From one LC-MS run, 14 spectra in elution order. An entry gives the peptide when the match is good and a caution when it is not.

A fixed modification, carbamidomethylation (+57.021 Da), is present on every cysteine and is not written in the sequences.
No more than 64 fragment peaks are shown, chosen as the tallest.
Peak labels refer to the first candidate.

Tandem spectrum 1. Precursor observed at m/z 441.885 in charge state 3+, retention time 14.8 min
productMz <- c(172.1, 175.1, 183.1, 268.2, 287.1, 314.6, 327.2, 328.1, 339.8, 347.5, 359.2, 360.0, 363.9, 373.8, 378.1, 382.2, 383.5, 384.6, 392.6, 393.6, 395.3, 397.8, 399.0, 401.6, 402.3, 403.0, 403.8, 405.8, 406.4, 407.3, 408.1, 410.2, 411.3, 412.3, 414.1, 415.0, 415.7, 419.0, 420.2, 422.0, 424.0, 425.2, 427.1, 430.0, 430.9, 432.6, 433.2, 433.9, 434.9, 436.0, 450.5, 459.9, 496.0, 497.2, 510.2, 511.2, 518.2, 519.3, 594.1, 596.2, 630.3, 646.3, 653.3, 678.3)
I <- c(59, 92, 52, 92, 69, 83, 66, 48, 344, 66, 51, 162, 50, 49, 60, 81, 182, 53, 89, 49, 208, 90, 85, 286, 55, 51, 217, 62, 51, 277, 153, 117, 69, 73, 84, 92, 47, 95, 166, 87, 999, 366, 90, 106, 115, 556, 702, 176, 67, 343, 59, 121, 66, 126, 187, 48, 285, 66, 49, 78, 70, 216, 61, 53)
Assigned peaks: 175.1 = y1; 339.8 = b6++; 359.2 = y6++; 403.8 = b7++; 414.1 = y3-NH3; 436.0 = p-H2O+++; 510.2 = b4; 518.2 = y4; 519.3 = y4 M+1; 646.3 = y5; 678.3 = b6
Best hit: HKEDPAQSQQR - 0.99
Chemical formula: C53H86N20O20
Explained intensity: 21%
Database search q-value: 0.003
Protein match: Inner membrane protein YedI (yedI, P46125)
Protein's organism: Escherichia coli
Order not shown by the fragments: H1-D4, S8-Q10

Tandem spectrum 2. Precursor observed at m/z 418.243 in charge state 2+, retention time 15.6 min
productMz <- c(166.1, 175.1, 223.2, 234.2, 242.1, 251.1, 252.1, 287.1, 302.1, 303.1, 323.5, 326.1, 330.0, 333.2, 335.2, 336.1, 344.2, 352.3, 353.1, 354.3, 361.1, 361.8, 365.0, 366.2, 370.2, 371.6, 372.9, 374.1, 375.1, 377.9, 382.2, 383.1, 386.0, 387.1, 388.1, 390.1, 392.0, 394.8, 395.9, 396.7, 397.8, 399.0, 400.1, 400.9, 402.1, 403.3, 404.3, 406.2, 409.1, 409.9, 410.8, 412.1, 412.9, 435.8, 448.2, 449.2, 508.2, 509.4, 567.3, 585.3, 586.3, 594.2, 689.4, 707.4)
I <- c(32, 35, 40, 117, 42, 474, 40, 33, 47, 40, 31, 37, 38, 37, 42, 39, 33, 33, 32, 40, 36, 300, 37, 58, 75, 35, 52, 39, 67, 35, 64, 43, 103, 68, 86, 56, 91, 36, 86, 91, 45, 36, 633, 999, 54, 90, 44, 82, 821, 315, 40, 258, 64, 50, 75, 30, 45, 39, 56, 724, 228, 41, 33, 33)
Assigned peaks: 223.2 = a2; 234.2 = y2; 251.1 = b2; 335.2 = y3; 361.8 = y6++; 370.2 = b3-H2O; 388.1 = b3; 409.1 = p-H2O++; 448.2 = y4; 449.2 = y4 M+1; 567.3 = y5-H2O; 585.3 = y5; 586.3 = y5 M+1; 689.4 = b6
Best hit: LHHLTSK - 0.99
Chemical formula: C37H62N12O10
Explained intensity: 41%
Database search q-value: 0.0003
Protein match: Inner membrane protein YbhQ (ybhQ, P0AAW7)
Protein's organism: Escherichia coli
Order not shown by the fragments: none

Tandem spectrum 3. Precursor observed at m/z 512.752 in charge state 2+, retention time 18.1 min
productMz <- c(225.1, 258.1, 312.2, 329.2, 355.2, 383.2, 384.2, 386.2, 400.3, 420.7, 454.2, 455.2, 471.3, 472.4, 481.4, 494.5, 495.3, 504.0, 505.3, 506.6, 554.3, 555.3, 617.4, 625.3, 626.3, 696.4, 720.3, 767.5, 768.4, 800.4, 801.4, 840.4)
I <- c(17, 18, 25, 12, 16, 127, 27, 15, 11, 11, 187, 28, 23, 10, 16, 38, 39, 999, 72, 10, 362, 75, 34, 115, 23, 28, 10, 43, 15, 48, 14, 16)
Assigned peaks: 504.0 = p-H2O++
Best hit: LATSSAEAM(ox)K - 0.60

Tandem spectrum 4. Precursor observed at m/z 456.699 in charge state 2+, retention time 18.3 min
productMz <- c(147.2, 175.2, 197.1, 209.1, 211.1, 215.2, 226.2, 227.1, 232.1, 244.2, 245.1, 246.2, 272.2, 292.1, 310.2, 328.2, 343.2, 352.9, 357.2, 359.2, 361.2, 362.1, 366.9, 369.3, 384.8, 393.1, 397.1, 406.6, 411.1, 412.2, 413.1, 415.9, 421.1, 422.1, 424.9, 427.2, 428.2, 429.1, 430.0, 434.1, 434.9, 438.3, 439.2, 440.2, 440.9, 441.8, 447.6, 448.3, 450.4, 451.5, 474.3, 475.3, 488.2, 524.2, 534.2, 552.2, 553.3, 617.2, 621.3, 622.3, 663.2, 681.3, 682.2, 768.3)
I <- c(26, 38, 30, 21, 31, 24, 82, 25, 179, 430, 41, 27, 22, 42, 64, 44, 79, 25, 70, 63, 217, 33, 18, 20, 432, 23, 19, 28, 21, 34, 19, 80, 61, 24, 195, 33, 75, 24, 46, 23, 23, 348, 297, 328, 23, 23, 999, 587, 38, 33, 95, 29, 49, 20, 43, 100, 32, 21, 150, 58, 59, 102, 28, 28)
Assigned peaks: 175.2 = y1; 215.2 = y2-NH3; 232.1 = y2; 292.1 = b3; 343.2 = y3-H2O; 361.2 = y3; 362.1 = y3 M+1; 384.8 = y6++; 411.1 = a4; 421.1 = b4-H2O; 447.6 = p-H2O++; 474.3 = y4; 475.3 = y4 M+1; 524.2 = a5; 534.2 = b5-H2O; 552.2 = b5; 553.3 = b5 M+1; 621.3 = y5; 622.3 = y5 M+1; 663.2 = b6-H2O; 681.3 = b6; 682.2 = b6 M+1; 768.3 = y6
Best hit: GSM(ox)M(ox)IEGR - 0.99
Chemical formula: C34H61N11O14S2
Explained intensity: 46%
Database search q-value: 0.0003
Protein match: Type II NADH:quinone oxidoreductase (ndh, P00393)
Protein's organism: Escherichia coli
Order not shown by the fragments: G1-S2

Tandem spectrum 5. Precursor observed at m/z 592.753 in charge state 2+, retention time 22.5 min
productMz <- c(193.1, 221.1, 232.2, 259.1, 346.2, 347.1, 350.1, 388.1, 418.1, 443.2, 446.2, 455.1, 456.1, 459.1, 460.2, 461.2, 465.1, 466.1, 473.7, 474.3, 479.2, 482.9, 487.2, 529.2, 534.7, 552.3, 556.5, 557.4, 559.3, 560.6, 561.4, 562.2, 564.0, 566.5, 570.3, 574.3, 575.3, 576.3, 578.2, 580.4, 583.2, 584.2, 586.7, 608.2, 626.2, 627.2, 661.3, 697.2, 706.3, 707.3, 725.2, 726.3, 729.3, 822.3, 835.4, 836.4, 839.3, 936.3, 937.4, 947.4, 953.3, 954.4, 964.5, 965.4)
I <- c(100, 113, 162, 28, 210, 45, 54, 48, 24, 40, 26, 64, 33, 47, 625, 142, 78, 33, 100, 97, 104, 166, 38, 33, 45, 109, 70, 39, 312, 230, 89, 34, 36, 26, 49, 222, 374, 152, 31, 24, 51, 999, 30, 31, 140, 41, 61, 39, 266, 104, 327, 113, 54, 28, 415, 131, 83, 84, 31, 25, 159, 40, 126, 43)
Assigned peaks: 193.1 = a2; 221.1 = b2; 232.2 = y2; 346.2 = y3; 350.1 = b3; 443.2 = y4-NH3; 460.2 = y4; 473.7 = y8-H2O++; 479.2 = b4; 482.9 = y8++; 559.3 = y5; 584.2 = p-H2O++; 608.2 = b5-H2O; 626.2 = b5; 627.2 = b5 M+1; 706.3 = y6; 725.2 = b6; 726.3 = b6 M+1; 822.3 = b7-NH3; 835.4 = y7; 836.4 = y7 M+1; 839.3 = b7; 936.3 = b8-NH3; 937.4 = b8-NH3 M+1; 947.4 = y8-NH3; 953.3 = b8; 954.4 = b8 M+1; 964.5 = y8; 965.4 = y8 M+1
Best hit: GYEEM(ox)VNNGR - 0.99
Chemical formula: C47H73N15O19S
Explained intensity: 66%
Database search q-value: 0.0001
Protein match: Protein GlcG (glcG, P0AEQ1)
Protein's organism: Escherichia coli
Order not shown by the fragments: G1-Y2, G9-R10

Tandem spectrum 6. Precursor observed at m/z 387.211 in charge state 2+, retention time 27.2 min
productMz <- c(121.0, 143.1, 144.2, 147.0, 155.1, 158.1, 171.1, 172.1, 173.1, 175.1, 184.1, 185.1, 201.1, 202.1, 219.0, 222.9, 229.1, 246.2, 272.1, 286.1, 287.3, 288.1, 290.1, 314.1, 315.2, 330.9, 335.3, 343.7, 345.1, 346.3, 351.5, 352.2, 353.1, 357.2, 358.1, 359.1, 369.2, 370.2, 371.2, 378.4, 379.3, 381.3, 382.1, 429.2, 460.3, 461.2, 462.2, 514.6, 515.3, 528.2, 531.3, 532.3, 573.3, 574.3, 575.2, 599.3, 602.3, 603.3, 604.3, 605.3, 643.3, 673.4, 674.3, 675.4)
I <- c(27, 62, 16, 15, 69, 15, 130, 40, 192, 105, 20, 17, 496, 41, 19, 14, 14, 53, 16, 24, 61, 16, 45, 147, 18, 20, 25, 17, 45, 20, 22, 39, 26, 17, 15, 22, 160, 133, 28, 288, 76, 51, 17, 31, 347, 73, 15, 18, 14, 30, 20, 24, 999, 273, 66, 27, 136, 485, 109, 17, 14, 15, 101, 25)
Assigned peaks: 173.1 = a2; 175.1 = y1; 201.1 = b2; 246.2 = y2; 286.1 = a3; 287.3 = y5++; 314.1 = b3; 345.1 = y3; 378.4 = p-H2O++; 429.2 = b4; 460.3 = y4; 461.2 = y4 M+1; 528.2 = b5; 573.3 = y5; 574.3 = y5 M+1; 599.3 = b6
Best hit: AEIDVAR - 0.99
Chemical formula: C32H56N10O12
Explained intensity: 58%
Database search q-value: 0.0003
Protein match: 7-cyano-7-deazaguanine synthase (queC, Q8XE52)
Protein's organism: Escherichia coli
Order not shown by the fragments: A1-E2

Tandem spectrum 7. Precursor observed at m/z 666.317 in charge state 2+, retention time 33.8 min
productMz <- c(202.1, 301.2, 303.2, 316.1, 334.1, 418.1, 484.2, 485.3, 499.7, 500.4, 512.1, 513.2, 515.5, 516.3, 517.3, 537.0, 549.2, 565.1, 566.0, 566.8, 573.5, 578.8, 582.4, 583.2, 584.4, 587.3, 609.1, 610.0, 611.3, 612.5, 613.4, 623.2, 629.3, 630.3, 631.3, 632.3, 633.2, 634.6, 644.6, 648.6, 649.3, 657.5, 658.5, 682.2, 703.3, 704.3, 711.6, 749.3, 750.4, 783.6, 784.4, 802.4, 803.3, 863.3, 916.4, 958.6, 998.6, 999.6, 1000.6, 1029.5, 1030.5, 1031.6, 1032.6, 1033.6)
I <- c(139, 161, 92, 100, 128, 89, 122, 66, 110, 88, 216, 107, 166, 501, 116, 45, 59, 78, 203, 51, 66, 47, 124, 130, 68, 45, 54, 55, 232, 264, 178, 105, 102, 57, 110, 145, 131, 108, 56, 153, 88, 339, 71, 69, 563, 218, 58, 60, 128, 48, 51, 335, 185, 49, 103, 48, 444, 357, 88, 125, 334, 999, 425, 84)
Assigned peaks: 303.2 = y2; 316.1 = b3-H2O; 334.1 = b3; 418.1 = y3; 499.7 = y9++; 512.1 = b5-H2O; 517.3 = y4; 573.5 = y10++; 611.3 = b6-H2O; 629.3 = b6; 632.3 = y5; 657.5 = p-H2O++; 682.2 = b7-H2O; 703.3 = y6; 704.3 = y6 M+1; 784.4 = y7-H2O; 802.4 = y7; 803.3 = y7 M+1; 998.6 = y9; 999.6 = y9 M+1; 1029.5 = b10
Best hit: EGM(ox)PVVADVDQR - 0.99
Chemical formula: C54H90N16O21S
Explained intensity: 40%
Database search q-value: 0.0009
Protein match: Uncharacterized transcriptional regulator YjhU (yjhU, P39356)
Protein's organism: Escherichia coli
Order not shown by the fragments: E1-G2, P4-V5, Q11-R12

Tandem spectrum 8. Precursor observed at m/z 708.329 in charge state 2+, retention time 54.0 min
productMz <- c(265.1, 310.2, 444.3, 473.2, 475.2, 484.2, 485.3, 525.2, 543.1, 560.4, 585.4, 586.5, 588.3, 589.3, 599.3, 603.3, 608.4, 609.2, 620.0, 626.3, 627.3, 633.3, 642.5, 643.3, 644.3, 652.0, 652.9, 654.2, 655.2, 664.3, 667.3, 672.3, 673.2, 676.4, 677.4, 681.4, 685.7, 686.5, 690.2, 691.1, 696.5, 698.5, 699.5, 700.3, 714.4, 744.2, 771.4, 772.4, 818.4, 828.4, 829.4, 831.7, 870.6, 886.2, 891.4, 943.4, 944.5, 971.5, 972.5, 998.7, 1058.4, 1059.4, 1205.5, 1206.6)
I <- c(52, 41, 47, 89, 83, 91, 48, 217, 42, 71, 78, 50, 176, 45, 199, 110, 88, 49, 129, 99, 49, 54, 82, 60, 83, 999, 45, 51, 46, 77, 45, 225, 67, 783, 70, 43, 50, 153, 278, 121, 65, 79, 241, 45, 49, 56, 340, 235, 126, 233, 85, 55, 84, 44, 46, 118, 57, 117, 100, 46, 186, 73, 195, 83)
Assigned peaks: 310.2 = y2; 473.2 = b4; 525.2 = y4; 560.4 = a5; 588.3 = b5; 589.3 = b5 M+1; 603.3 = y10++; 652.0 = y11++; 672.3 = y5; 673.2 = y5 M+1; 699.5 = p-H2O++; 744.2 = b7; 771.4 = y6; 828.4 = y7; 829.4 = y7 M+1; 891.4 = b8; 943.4 = y8; 944.5 = y8 M+1; 1058.4 = y9; 1059.4 = y9 M+1; 1205.5 = y10; 1206.6 = y10 M+1
Best hit: LPFDDGVM(ox)SQYK - 0.99
Chemical formula: C63H94N14O21S
Explained intensity: 47%
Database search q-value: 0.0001
Protein match: Uncharacterized protein YfdI (yfdI, P76507)
Protein's organism: Escherichia coli
Order not shown by the fragments: S9-Q10, Y11-K12

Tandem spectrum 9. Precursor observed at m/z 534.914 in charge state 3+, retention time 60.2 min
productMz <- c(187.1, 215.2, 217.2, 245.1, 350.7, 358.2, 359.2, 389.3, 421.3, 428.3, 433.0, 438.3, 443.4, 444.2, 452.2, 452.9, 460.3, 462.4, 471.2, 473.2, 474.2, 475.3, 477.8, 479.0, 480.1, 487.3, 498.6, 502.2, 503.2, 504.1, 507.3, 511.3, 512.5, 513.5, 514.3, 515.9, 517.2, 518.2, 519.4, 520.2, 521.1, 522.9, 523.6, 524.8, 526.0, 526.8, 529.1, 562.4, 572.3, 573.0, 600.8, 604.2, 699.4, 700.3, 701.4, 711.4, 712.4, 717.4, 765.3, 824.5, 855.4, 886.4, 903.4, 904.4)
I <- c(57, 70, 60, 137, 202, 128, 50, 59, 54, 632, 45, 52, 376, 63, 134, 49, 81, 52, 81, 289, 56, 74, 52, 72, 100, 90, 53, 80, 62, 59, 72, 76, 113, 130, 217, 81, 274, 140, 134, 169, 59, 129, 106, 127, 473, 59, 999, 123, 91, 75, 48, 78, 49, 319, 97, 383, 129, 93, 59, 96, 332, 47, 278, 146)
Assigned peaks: 389.3 = b3; 443.4 = b8-H2O++ or y7++; 452.2 = b8++; 480.1 = y4; 502.2 = b4; 520.2 = y5-NH3; 521.1 = y5-NH3 M+1; 522.9 = y9++; 524.8 = b9-H2O++; 529.1 = p-H2O+++; 562.4 = b10++; 699.4 = b7-H2O; 700.3 = y6; 701.4 = y6 M+1; 717.4 = b7; 886.4 = y7; 903.4 = b8; 904.4 = b8 M+1
Best hit: M(ox)QLIGGTWYGGEM(ox)K - 0.90
Chemical formula: C70H107N17O22S2
Explained intensity: 37%
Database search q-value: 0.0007
Protein match: Phosphoenolpyruvate carboxykinase (ATP) (pckA, Q8X733)
Protein's organism: Escherichia coli
Order not shown by the fragments: M1-L3, G6-T7, Y9-G10, G11-K14

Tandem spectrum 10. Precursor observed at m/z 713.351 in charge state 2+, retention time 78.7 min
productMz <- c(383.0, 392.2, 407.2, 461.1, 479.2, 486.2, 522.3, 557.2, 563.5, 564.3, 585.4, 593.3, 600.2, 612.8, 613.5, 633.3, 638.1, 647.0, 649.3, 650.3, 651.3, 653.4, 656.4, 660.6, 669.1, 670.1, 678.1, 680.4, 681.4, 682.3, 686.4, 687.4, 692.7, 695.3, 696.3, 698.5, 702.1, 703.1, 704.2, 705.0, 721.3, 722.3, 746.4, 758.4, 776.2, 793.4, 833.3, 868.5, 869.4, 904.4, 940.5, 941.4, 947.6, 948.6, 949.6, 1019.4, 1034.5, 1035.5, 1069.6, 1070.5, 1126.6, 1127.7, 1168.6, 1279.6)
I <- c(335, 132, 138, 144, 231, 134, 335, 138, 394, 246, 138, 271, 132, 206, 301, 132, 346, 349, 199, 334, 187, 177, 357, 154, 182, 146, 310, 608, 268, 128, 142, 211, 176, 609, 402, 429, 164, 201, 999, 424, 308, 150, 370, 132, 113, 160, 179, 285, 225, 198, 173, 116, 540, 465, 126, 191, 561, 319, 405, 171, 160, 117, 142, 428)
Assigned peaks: 407.2 = y3; 486.2 = b5; 522.3 = y4; 593.3 = y5; 633.3 = b6; 649.3 = y11++; 680.4 = y6; 681.4 = y6 M+1; 704.2 = p-H2O++; 746.4 = b7; 793.4 = y7; 833.3 = b8; 904.4 = b9; 940.5 = y8; 941.4 = y8 M+1; 1019.4 = b10; 1069.6 = y9; 1070.5 = y9 M+1; 1168.6 = y10; 1279.6 = b12
Best hit: GAEVEM(ox)LSADFLK - 0.99
Chemical formula: C62H100N14O22S
Explained intensity: 33%
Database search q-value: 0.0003
Protein match: Lipid-A-disaccharide synthase (lpxB, Q8X8X7)
Protein's organism: Escherichia coli
Order not shown by the fragments: G1-A2, F11-L12

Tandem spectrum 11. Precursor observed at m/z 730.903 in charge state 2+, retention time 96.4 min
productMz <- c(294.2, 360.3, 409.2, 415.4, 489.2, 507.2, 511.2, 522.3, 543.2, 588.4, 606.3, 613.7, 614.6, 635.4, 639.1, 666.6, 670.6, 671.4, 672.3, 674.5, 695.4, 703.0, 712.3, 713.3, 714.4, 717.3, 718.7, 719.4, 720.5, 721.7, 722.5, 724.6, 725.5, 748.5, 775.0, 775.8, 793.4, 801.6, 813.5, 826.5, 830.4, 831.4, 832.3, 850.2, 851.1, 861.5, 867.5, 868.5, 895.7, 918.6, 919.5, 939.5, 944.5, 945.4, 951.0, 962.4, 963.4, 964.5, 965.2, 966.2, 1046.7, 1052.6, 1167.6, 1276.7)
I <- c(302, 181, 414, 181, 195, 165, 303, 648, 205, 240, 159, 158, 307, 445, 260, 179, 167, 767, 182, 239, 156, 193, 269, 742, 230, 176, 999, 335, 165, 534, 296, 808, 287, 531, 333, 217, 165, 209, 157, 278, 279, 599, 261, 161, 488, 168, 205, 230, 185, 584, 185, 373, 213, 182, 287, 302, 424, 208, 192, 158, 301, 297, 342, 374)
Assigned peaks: 294.2 = y2; 409.2 = y3; 522.3 = y4; 543.2 = b5; 635.4 = y5; 639.1 = y11++; 674.5 = y12++; 695.4 = b7-H2O; 713.3 = b7; 714.4 = b7 M+1; 721.7 = p-H2O++; 748.5 = y6; 826.5 = b8; 861.5 = y7; 918.6 = y8; 919.5 = y8 M+1; 939.5 = b9; 1046.7 = y9; 1052.6 = b10; 1167.6 = b11; 1276.7 = y11
Best hit: IADDQGLLLLDFK - 0.99
Chemical formula: C67H109N15O21
Explained intensity: 38%
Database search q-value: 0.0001
Protein match: Uncharacterized protein YjgR (yjgR, P39342)
Protein's organism: Escherichia coli
Order not shown by the fragments: F12-K13

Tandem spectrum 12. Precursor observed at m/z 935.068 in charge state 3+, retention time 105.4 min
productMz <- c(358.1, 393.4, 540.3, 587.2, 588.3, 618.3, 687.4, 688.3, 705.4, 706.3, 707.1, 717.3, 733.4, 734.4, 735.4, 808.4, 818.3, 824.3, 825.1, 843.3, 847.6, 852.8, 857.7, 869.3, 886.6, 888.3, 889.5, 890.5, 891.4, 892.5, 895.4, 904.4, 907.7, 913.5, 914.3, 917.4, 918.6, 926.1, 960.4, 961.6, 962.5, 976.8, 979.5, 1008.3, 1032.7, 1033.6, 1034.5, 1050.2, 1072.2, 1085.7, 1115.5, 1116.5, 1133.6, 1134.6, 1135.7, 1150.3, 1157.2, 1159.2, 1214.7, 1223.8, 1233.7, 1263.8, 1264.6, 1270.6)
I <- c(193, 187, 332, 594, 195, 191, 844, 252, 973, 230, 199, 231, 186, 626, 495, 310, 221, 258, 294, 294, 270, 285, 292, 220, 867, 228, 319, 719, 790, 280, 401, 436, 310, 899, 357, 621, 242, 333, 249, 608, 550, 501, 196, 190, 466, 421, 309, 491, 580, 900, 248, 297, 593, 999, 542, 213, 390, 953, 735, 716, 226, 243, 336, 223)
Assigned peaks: 358.1 = b3; 705.4 = b6; 706.3 = b6 M+1; 824.3 = a7; 976.8 = y16++; 1050.2 = y17++; 1085.7 = y18++; 1115.5 = y9; 1159.2 = y19++; 1223.8 = y20++
Best hit: DLEEFAM(ox)SYEESLKEESDSVFM(ox)R - 0.90
Chemical formula: C119H179N27O47S2
Explained intensity: 20%
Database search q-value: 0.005
Protein match: Uncharacterized protein YbeL (ybeL, P0AAU1)
Protein's organism: Escherichia coli
Order not shown by the fragments: D1-E3, S8-K14, E15-R23

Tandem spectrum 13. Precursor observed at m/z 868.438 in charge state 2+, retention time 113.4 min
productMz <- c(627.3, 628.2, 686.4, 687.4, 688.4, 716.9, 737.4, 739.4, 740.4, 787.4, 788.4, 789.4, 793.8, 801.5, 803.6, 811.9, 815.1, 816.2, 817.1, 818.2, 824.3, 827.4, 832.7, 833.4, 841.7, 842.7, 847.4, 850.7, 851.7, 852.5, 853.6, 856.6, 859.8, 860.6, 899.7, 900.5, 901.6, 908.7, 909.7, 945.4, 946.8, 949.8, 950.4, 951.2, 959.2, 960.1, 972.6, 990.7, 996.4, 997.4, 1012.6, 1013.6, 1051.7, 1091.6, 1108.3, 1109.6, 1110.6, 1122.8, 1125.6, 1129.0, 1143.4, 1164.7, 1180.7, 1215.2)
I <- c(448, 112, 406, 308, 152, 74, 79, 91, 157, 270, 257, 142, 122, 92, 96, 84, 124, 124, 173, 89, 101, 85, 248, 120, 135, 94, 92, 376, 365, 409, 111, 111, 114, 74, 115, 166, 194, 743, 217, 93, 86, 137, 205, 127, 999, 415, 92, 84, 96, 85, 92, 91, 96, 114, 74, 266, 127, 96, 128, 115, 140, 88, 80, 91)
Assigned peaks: 737.4 = y6; 852.5 = b7; 853.6 = b7 M+1; 1012.6 = y8; 1108.3 = y9-NH3; 1125.6 = y9
Best hit: WPDVLLQFEDFAQK - 0.65

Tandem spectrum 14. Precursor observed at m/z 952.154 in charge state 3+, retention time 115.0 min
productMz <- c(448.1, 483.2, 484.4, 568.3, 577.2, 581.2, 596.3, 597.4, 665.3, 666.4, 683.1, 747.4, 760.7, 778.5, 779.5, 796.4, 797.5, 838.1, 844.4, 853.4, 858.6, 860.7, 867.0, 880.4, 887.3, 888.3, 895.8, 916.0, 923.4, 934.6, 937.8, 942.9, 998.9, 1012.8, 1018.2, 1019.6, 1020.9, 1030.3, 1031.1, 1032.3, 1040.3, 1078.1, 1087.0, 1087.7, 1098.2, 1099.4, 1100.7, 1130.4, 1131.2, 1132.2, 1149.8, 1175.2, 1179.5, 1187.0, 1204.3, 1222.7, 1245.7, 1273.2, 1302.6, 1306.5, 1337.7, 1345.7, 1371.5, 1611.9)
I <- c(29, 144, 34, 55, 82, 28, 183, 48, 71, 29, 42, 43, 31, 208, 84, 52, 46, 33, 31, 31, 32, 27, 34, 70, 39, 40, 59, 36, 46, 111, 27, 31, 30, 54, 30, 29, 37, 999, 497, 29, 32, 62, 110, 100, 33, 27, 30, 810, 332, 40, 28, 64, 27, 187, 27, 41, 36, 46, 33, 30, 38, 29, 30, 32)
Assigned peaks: 448.1 = y4; 483.2 = b5; 596.3 = b6; 597.4 = b6 M+1; 665.3 = b7-H2O; 666.4 = b7-H2O M+1; 778.5 = b8-H2O; 779.5 = b8-H2O M+1; 796.4 = b8; 880.4 = y8; 934.6 = y9-NH3; 1030.3 = y21++; 1087.0 = y22++; 1130.4 = y23++; 1179.5 = b12; 1187.0 = y24++; 1222.7 = y12
Best hit: (pyro)-QAQGDISIPQSALIIGGGDVAM(ox)DVASTLK - 0.90
Chemical formula: C122H204N32O44S
Explained intensity: 55%
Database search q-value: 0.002
Protein match: NAD-dependent dihydropyrimidine dehydrogenase subunit PreT (preT, Q8X645)
Protein's organism: Escherichia coli
Order not shown by the fragments: Q1-D5, P9-A12, L13-G17, G18-A21, M22-A25, S26-K29

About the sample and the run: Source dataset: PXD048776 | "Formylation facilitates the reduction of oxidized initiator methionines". Sample from Escherichia coli. Sample conditions: method: C18 nanoLC, Orbitrap Fusion Lumos, positive mode, DDA CID. Proteolysis was carried out with trypsin. The data were collected using CID fragmentation. Fragments were measured at unit resolution, so match them within 0.5 m/z.